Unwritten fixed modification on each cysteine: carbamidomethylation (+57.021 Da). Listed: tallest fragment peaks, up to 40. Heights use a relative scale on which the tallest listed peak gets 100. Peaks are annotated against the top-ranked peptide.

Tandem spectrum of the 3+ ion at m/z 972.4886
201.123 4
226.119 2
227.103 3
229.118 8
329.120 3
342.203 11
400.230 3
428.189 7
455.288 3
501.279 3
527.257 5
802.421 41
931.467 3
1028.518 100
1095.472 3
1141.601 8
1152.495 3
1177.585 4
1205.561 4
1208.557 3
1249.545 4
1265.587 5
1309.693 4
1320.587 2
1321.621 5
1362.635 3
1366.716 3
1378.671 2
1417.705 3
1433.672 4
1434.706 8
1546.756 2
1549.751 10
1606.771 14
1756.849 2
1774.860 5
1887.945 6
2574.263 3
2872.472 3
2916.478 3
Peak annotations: {"1028.518": "y9", "802.421": "y7", "1606.771": "b16", "342.203": "b3", "1549.751": "b15", "229.118": "b2", "1141.601": "y10", "1887.945": "b19", "1774.860": "b18", "1309.693": "y12", "201.123": "a2", "1177.585": "b11", "227.103": "internal-PE", "1366.716": "y13", "400.230": "y3", "2574.263": "y25", "1417.705": "b14-NH3", "501.279": "y4", "455.288": "b4", "931.467": "y8", "1756.849": "b18-H2O", "226.119": "internal-PQ"}
Plausible peptides:
1. DLIIADNVHGESGLDGPALPEPGFTPQR - 99%
Modified residues: none | Elemental formula: C128H199N35O43 | Backbone bonds with an ion: 12 of 27 | From protein: Pyrimidine-specific ribonucleoside hydrolase RihA (rihA, A0A7H8UMV0) | Stretches of unproven order: D1-L2, A5-E11, S12-D15, P17-A18, P22-F24, P26-R28

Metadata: Organism: Enterobacter cloacae. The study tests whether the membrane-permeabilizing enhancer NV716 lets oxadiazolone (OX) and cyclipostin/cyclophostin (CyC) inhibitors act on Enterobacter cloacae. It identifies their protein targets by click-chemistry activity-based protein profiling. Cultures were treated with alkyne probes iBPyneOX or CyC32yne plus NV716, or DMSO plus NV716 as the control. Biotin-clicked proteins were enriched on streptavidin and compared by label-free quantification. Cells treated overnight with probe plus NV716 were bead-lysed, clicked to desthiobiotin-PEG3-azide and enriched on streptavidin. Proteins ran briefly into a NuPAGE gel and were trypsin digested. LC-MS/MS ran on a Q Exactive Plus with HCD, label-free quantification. The sample: strain: ATCC 23355; material: cell lysate; extract: streptavidin enrichment of click-labelled proteins. The sample was digested using trypsin. Which instrument? Q Exactive Plus. Fragment m/z values are singly charged equivalents where a charge could be assigned, and as recorded otherwise.